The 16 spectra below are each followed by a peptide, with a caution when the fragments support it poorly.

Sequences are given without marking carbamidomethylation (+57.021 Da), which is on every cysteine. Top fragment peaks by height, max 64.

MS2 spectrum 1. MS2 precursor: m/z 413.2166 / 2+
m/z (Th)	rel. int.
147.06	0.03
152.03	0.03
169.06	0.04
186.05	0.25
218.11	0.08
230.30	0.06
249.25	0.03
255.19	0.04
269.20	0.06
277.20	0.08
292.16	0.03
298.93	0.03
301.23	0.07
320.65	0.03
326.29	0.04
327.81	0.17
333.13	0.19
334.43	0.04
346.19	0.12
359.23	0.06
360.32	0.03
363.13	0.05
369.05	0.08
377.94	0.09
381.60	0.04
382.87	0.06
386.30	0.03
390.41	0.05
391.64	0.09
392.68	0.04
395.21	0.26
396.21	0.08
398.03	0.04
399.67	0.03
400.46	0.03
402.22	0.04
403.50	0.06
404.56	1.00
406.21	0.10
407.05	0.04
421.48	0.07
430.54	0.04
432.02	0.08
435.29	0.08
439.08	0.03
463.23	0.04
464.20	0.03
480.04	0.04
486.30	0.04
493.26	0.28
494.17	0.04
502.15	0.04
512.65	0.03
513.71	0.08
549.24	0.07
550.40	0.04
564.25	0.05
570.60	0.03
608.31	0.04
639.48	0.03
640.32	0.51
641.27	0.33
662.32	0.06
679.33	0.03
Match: ANFFQAK
ID confidence: 99%
Interpreted peaks: {"y1": 147.06, "y2": 218.11, "y3": 346.19, "y4": 493.26, "y5": 640.32, "y6^2": 377.94, "b2": 186.05, "b3": 333.13, "b5": 608.31, "b6": 679.33, "b2-17": 169.06, "b4-17": 463.23, "b6-17": 662.32, "p-18^2": 404.56, "y4+i": 494.17}

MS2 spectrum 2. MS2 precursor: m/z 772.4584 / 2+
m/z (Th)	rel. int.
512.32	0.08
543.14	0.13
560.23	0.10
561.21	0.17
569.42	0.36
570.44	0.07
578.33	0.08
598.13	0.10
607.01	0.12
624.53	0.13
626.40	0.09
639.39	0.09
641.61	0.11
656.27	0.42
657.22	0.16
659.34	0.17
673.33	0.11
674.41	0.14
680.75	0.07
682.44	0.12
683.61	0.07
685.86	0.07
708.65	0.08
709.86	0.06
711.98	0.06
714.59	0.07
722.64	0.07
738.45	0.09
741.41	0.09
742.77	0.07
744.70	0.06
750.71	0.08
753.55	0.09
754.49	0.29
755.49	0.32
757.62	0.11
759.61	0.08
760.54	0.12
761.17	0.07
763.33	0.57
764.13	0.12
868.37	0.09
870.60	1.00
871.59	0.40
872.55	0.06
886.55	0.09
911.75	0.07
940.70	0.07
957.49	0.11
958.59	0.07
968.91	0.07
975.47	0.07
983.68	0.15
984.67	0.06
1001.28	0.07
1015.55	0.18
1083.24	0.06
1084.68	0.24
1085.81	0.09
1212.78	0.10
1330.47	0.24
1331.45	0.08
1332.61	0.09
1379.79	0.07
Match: W(+31.99)LQTITSLPILVK
ID confidence: 85%
Interpreted peaks: {"y5": 569.42, "y6": 682.44, "y8": 870.60, "y9": 983.68, "y10": 1084.68, "y11": 1212.78, "y11^2": 607.01, "b4": 561.21, "b5": 674.41, "b8": 975.47, "b5-18": 656.27, "b8-18": 957.49, "b12-18": 1379.79, "y10^2 or b4-18": 543.14, "p-18^2": 763.33, "y5+i": 570.44, "b5-18+i": 657.22, "y6+i": 683.61, "y8+i": 871.59, "y9+i": 984.67, "y10+i": 1085.81}

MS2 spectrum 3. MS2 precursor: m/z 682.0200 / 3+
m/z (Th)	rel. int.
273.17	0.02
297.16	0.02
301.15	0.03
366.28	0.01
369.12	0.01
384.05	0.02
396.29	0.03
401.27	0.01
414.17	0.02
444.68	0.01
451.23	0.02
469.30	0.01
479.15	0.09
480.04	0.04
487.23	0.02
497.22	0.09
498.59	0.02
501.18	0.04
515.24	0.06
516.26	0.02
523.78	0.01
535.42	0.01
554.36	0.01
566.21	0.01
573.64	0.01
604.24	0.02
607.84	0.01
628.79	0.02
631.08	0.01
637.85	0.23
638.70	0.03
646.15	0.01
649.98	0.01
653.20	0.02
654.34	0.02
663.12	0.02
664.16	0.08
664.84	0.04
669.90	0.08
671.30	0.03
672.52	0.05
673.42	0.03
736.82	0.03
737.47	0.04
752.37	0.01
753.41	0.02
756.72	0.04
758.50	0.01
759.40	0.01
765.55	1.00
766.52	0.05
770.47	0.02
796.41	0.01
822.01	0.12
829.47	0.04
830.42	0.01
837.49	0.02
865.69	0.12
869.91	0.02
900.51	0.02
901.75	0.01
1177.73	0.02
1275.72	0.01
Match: EGQSIGVVPPGVDQN(+0.98)GKPHK
ID confidence: 80%
Alternative assignments: EGQSIGVVPPGVDQ(+0.98)NGKPHK - 5%
Interpreted peaks, assuming the first: {"y12^2": 637.85, "y14^2": 736.82, "y15^2": 765.55, "y16^2": 822.01, "y17^2": 865.69, "b5": 515.24, "b7": 671.30, "b8": 770.47, "y6-17": 664.16, "y12-18^2": 628.79, "b5-18": 497.22, "b7-18": 653.20, "b7-17": 654.34, "a5": 487.23, "b5+i": 516.26}

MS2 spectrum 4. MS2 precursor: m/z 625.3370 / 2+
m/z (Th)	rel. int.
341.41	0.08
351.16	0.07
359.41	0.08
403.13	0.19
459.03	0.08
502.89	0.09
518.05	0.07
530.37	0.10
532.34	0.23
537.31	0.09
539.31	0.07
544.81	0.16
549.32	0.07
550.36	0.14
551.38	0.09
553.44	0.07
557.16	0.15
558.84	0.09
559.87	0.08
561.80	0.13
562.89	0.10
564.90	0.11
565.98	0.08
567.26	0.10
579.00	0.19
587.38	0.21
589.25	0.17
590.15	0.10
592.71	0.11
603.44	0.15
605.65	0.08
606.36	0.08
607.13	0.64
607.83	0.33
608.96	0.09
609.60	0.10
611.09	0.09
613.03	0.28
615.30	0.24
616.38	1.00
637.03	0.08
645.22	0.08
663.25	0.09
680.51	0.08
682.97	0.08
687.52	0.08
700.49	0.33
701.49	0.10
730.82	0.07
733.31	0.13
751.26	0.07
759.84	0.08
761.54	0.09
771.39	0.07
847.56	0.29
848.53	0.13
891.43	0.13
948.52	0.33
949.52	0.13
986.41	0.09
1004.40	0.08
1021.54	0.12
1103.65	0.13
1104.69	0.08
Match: N(+0.98)GETFLDLIVK
ID confidence: 98%
Interpreted peaks: {"y3": 359.41, "y5": 587.38, "y6": 700.49, "y7": 847.56, "y8": 948.52, "y9^2": 539.31, "b4": 403.13, "b5": 550.36, "b6": 663.25, "b8": 891.43, "b10": 1103.65, "y3-18": 341.41, "b6-18": 645.22, "b9-18": 986.41, "p-18^2": 616.38, "y6+i": 701.49, "y7+i": 848.53, "y8+i": 949.52, "b10+i": 1104.69}

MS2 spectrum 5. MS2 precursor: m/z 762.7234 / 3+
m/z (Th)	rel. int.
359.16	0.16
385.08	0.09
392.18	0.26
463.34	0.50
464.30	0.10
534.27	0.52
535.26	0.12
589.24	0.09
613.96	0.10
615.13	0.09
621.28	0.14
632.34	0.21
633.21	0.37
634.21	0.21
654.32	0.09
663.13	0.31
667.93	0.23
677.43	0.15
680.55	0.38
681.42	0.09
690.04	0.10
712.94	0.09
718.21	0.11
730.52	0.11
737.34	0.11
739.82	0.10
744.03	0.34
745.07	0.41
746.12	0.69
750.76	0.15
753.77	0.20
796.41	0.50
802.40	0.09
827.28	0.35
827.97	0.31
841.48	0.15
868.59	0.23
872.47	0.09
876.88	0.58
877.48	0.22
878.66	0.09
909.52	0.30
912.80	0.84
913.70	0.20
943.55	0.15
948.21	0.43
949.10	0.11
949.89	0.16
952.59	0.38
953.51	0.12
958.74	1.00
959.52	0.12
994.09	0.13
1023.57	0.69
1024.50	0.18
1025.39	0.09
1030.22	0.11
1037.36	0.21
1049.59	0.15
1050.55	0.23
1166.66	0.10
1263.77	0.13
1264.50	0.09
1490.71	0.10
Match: EVAAPN(+0.98)GQAIAPGSILYVAACGR
ID confidence: 60%
Alternative assignments: EVAAPNGQ(+0.98)AIAPGSILYVAACGR - 30%
Interpreted peaks, assuming the first: {"y3": 392.18, "y4": 463.34, "y5": 534.27, "y7": 796.41, "y8": 909.52, "y11": 1166.66, "y12": 1263.77, "y12^2": 632.34, "y13^2": 667.93, "y19^2": 958.74, "y20^2": 994.09, "b10": 952.59, "b11": 1023.57, "b13^2": 589.24, "b16": 1490.71, "b16^2": 746.12, "b17^2": 827.28, "b18^2": 876.88, "b19^2": 912.80, "b20^2": 948.21, "b15-18^2": 680.55, "y6 or b14^2": 633.21, "y4+i": 464.30, "y5+i": 535.26, "b10+i": 953.51, "b11+i": 1024.50}

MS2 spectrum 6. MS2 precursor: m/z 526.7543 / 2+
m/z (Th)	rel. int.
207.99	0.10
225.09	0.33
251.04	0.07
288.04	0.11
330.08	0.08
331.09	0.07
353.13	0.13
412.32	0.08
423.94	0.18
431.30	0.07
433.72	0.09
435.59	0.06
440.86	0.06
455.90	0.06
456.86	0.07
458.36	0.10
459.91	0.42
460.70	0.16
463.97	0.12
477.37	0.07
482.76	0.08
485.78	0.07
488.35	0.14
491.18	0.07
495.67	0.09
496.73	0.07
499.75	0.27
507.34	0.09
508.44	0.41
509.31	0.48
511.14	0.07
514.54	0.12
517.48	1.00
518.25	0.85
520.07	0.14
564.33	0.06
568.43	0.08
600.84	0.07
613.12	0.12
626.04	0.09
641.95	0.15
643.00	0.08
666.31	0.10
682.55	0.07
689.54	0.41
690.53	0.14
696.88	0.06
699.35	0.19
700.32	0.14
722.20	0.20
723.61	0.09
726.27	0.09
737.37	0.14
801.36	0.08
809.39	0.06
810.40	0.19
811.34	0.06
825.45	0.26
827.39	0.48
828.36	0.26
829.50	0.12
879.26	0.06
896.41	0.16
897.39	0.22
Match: SHQMELVAH via the M+1 peak
ID confidence: 99%
Interpreted peaks: {"y5": 568.43, "y6": 699.35, "y7": 827.39, "y8^2": 482.76, "b2": 225.09, "b3": 353.13, "b5": 613.12, "b6": 726.27, "b7": 825.45, "b8": 896.41, "y7-18": 809.39, "y7-17": 810.40, "p-18^2": 517.48, "y7-17+i": 811.34, "y7+i": 828.36}

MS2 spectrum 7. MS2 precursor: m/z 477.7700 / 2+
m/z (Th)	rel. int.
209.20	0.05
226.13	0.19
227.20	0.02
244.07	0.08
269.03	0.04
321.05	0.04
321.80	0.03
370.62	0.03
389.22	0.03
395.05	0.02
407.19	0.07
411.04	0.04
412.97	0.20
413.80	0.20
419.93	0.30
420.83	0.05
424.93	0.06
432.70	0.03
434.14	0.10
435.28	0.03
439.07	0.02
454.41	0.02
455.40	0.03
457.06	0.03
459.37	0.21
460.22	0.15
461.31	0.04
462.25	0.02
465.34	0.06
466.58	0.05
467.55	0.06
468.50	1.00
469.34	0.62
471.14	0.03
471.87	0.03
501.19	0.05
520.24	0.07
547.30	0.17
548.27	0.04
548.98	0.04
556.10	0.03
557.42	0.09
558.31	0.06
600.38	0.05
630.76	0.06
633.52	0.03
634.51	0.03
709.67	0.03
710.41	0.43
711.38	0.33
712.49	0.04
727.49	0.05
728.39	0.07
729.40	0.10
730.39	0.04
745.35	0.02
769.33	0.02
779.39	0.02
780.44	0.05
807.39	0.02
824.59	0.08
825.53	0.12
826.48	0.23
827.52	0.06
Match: DKYIISSK via the M+1 peak
ID confidence: 99%
Interpreted peaks: {"y3": 321.05, "y4": 434.14, "y5": 547.30, "y6": 710.41, "y7^2": 419.93, "b2": 244.07, "b3": 407.19, "b4": 520.24, "b7": 807.39, "b2-18": 226.13, "b3-18": 389.22, "a7": 779.39, "p-18^2": 468.50, "y4+i": 435.28, "y5+i": 548.27}

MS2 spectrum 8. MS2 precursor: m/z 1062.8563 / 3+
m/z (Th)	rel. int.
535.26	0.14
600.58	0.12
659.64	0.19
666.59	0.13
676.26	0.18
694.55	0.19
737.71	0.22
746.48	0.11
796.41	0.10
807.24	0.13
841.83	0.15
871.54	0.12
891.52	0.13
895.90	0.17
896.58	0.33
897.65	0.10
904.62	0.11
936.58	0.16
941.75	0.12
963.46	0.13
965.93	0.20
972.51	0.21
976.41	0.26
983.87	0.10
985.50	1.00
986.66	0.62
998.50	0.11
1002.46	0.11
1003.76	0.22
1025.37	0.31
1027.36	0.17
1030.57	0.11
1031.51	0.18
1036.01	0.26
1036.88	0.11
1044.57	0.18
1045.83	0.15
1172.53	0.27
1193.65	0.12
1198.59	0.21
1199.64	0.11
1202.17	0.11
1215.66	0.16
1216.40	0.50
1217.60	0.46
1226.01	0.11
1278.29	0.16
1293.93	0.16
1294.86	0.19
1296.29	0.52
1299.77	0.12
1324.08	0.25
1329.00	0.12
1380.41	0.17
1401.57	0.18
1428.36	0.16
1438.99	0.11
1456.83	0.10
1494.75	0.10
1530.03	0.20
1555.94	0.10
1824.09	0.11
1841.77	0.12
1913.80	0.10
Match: KALDIGEDTSSVPGQGQTADVNPNDSTVNKK via the M+1 peak
ID confidence: 85%
Interpreted peaks: {"y6": 676.26, "y9": 1002.46, "y11": 1215.66, "y13": 1401.57, "y19^2": 985.50, "y23^2": 1172.53, "y25^2": 1294.86, "b10": 1030.57, "b12": 1216.40, "b12+i": 1217.60}

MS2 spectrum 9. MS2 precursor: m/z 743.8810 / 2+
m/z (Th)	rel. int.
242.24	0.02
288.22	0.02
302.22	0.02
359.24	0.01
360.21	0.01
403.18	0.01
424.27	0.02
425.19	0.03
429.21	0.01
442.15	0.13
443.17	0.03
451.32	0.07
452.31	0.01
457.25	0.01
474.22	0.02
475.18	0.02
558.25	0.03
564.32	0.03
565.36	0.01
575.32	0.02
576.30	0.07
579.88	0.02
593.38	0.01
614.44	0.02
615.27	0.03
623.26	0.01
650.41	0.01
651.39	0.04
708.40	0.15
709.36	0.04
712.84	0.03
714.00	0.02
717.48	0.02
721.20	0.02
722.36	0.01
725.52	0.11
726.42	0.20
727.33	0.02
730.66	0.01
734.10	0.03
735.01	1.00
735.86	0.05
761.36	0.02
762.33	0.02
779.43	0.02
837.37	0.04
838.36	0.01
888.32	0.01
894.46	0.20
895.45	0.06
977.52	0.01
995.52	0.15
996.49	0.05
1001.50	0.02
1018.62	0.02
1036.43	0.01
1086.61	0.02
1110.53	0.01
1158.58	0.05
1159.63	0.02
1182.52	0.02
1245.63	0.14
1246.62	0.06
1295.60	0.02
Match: QLSYTGEGSLYIR
ID confidence: 99%
Interpreted peaks: {"y2": 288.22, "y3": 451.32, "y4": 564.32, "y5": 651.39, "y6": 708.40, "y7": 837.37, "y8": 894.46, "y9": 995.52, "y10": 1158.58, "y11": 1245.63, "b7": 779.43, "b5-17": 576.30, "b11-17": 1182.52, "p-18^2": 735.01, "y3+i": 452.31, "y6+i": 709.36, "y7+i": 838.36, "y9+i": 996.49, "y10+i": 1159.63, "y11+i": 1246.62}

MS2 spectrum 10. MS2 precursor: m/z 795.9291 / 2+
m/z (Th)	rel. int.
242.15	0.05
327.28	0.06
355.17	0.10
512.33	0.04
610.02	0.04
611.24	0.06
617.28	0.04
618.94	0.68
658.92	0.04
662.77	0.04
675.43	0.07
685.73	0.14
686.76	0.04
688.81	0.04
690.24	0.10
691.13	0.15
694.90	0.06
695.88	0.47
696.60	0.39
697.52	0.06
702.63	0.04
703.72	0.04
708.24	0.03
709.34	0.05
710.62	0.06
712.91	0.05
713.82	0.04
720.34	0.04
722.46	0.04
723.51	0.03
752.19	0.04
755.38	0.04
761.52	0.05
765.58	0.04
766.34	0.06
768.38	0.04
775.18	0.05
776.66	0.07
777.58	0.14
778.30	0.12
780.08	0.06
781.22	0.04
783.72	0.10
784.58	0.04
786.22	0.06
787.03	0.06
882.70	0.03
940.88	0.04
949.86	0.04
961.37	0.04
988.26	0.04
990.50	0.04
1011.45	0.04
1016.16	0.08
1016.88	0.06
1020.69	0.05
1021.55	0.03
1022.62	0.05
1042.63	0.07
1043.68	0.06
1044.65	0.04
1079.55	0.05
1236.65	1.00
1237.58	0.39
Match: AGLIPQETAVVW(+31.99)FK
ID confidence: 90%
Interpreted peaks: {"y3": 512.33, "y4": 611.24, "y8": 1011.45, "y10": 1236.65, "y10^2": 618.94, "b3": 242.15, "b4": 355.17, "b7": 709.34, "b11": 1079.55, "b7-18": 691.13, "a4": 327.28, "y10+i": 1237.58}

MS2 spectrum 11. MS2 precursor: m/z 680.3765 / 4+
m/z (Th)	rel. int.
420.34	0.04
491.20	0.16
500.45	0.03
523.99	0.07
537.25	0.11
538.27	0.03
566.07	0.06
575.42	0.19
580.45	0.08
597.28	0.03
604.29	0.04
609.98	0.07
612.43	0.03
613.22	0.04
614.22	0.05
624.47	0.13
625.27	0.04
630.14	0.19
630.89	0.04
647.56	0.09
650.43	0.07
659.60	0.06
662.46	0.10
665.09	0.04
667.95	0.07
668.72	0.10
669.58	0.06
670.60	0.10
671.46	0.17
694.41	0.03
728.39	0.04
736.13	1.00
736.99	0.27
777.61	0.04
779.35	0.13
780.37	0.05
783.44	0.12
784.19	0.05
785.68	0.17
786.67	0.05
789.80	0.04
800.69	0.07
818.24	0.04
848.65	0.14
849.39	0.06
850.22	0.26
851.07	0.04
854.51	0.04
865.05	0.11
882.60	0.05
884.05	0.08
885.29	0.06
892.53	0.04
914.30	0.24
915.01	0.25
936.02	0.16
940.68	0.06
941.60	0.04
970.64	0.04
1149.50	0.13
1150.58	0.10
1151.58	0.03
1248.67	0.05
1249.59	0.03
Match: PGGPEVLELQEVPDPELKPGHVIIR
ID confidence: 90%
Interpreted peaks: {"y4": 500.45, "y6": 694.41, "y11^2": 630.14, "y13^2": 736.13, "y13^3": 491.20, "y14^2": 785.68, "y15^2": 850.22, "y16^2": 914.30, "y17^2": 970.64, "y17^3": 647.56, "b6": 537.25, "b7": 650.43, "b9": 892.53, "b11": 1149.50, "b11^2": 575.42, "b12": 1248.67, "b8 or b15^2": 779.35, "b6+i": 538.27, "b11+i": 1150.58, "b12+i": 1249.59}

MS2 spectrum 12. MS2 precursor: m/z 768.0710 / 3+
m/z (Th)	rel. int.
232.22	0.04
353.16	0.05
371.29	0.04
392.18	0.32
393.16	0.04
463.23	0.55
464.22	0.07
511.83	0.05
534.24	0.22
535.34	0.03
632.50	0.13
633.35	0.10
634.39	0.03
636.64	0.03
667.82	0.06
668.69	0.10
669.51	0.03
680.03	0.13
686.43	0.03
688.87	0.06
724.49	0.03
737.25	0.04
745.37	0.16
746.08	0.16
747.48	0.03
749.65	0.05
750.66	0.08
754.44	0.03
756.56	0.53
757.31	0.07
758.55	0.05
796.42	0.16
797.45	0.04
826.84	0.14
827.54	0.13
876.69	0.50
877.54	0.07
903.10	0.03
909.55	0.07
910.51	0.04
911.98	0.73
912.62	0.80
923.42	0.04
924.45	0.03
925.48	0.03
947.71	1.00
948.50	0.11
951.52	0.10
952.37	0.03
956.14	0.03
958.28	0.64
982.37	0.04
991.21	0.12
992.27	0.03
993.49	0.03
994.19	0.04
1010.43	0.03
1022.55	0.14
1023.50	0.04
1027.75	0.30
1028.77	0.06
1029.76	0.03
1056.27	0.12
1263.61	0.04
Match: EIAAPNGQAIAPGSILYVAACGR via the M+3 peak
ID confidence: 99%
Interpreted peaks: {"y3": 392.18, "y4": 463.23, "y5": 534.24, "y6": 633.35, "y7": 796.42, "y9": 1022.55, "y9^2": 511.83, "y12": 1263.61, "y12^2": 632.50, "y13^2": 667.82, "y14^2": 724.49, "y19^2": 958.28, "y3+i": 393.16, "y5+i": 535.34, "y6+i": 634.39, "y7+i": 797.45, "y9+i": 1023.50}

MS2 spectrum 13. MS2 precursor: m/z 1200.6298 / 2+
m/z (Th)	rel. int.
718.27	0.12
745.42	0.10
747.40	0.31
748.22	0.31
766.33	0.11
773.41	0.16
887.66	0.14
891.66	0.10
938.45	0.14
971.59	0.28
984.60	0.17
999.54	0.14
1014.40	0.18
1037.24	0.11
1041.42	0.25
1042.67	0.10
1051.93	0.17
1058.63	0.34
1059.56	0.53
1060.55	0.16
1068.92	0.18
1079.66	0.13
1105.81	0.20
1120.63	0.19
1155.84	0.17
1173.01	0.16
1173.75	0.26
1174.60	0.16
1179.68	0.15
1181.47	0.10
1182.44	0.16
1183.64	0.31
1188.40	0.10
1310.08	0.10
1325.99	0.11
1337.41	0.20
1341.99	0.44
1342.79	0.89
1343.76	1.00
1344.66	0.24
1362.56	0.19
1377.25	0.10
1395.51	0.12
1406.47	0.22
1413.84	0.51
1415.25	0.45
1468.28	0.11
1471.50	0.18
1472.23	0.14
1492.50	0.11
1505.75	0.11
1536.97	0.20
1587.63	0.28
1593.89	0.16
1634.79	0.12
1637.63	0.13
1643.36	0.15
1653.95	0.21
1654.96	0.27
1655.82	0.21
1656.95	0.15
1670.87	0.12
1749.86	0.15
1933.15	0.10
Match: PVNFTADELAPSVGAAIPTVFQR
ID confidence: 85%
Interpreted peaks: {"y6": 747.40, "y10": 1059.56, "y13": 1342.79, "y14": 1413.84, "b7": 745.42, "b10": 1058.63, "b17": 1653.95, "y9-18": 984.60, "b10-17": 1041.42, "b20-18": 1933.15, "y10+i": 1060.55}

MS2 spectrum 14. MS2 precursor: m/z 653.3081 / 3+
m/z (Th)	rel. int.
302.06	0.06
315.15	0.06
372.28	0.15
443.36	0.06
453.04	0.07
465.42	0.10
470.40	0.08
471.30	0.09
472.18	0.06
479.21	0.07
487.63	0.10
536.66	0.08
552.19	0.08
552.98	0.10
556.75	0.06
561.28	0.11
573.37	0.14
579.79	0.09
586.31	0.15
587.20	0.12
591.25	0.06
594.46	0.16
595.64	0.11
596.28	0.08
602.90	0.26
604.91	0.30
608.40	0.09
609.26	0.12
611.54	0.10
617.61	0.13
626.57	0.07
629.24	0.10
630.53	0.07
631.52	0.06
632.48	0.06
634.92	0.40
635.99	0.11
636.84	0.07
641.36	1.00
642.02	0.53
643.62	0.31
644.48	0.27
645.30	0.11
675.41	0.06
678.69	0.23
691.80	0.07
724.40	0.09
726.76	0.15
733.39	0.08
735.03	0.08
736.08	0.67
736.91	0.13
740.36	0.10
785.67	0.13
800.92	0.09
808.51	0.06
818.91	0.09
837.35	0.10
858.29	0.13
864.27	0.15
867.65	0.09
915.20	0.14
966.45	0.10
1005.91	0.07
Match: QPM(+31.99)VDFSFHTYTPTVR
ID confidence: 85%
Interpreted peaks: {"y6": 736.08, "y7": 837.35, "y8^2": 487.63, "y13^2": 785.67, "y15^2": 915.20, "b10^2": 611.54, "b9-18^2 or y9-18^2": 552.19, "y9^2 or b9^2": 561.28, "y6+i": 736.91}

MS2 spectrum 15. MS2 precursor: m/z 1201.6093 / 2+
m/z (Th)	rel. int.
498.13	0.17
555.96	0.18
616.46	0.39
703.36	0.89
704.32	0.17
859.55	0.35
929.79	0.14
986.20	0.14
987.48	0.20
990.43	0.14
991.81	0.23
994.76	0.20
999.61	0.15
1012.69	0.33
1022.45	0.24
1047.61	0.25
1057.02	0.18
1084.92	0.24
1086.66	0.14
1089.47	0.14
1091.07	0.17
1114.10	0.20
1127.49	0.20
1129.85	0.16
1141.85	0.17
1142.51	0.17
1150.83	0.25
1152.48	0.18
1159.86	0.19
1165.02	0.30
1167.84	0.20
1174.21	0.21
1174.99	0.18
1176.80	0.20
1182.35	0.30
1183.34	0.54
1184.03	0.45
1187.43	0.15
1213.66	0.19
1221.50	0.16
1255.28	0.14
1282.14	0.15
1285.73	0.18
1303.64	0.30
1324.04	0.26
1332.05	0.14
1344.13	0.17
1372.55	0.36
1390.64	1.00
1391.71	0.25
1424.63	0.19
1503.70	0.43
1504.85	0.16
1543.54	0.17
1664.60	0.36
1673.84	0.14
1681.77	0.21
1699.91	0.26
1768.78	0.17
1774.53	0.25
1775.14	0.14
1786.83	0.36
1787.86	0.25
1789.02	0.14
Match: ETAVDVNGLLSTGGTQGVSPSIGSR
ID confidence: 90%
Interpreted peaks: {"y6": 616.46, "y7": 703.36, "y9": 859.55, "y10": 987.48, "y14": 1303.64, "y15": 1390.64, "y16": 1503.70, "y18": 1673.84, "y23^2": 1086.66, "b10": 1012.69, "b18": 1699.91, "b19": 1786.83, "y12-18": 1127.49, "b5-18": 498.13, "b18-18": 1681.77, "b19-18": 1768.78, "y7+i": 704.32, "y15+i": 1391.71, "y16+i": 1504.85}

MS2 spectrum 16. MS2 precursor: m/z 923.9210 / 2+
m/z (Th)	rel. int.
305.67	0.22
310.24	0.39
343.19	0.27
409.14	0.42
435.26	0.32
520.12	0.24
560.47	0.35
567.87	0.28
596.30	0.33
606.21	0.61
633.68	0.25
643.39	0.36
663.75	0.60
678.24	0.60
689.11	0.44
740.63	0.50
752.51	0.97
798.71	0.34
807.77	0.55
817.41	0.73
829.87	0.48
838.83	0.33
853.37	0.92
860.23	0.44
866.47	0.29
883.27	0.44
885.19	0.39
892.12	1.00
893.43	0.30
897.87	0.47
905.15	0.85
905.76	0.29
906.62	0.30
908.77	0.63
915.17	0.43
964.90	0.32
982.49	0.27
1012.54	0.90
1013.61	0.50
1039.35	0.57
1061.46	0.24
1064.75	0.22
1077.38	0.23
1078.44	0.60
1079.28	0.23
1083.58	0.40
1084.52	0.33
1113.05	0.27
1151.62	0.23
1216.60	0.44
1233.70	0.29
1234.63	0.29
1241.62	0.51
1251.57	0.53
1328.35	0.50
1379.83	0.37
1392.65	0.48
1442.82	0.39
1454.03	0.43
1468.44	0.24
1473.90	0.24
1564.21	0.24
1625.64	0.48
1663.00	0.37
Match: AVM(+15.99)SNSGTAMLGVGM(+31.99)STGK
ID confidence: 70%
Alternative assignments: AVM(+15.99)SNSGTAM(+31.99)LGVGMSTGK - 10%
Interpreted peaks, assuming the first: {"y10": 1012.54, "y11": 1083.58, "y13": 1241.62, "y15": 1442.82, "y17^2": 838.83, "b6": 606.21, "b9-18": 817.41, "b11-18": 1061.46, "p-18^2": 915.17, "y10+i": 1013.61, "y11+i": 1084.52}

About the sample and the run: The specimen is from Ceratopteris richardii. Digestion protease: trypsin. These spectra were measured on Orbitrap Fusion. Fragments were measured at unit resolution, so match them within 0.5 m/z.